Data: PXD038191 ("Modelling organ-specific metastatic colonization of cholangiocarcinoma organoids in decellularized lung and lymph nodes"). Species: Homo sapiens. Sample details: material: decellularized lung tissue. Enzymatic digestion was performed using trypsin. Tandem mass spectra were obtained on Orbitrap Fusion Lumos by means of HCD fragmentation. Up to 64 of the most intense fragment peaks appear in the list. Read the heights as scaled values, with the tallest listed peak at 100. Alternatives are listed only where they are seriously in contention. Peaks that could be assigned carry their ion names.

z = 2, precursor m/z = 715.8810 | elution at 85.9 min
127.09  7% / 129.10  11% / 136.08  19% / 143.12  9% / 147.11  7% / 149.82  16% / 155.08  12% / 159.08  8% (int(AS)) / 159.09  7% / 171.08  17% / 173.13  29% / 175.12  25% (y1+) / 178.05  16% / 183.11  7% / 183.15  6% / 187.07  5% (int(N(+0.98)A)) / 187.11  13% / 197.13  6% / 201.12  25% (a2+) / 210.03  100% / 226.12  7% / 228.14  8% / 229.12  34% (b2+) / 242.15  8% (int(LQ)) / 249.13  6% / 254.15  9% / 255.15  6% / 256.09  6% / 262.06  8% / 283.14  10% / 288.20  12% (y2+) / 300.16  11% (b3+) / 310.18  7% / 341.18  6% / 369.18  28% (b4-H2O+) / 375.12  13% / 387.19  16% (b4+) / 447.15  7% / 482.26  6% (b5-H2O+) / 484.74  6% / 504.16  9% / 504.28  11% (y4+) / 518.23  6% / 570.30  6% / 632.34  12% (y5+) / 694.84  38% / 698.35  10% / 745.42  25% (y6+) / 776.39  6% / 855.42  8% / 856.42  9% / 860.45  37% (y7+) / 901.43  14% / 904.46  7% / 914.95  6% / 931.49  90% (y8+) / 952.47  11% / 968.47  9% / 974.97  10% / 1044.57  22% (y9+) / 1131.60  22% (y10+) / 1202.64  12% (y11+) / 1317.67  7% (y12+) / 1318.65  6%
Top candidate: LN(+0.98)ASIADLQSQ(+0.98)LR, 0.95
Elemental formula: C60H103N17O23 | Precursor mass error: +4.3 ppm | Intensity explained: 44% | Source protein: Laminin subunit alpha-5 (LAMA5, O15230) | Location: 2208-2220 | Protein's organism: Homo sapiens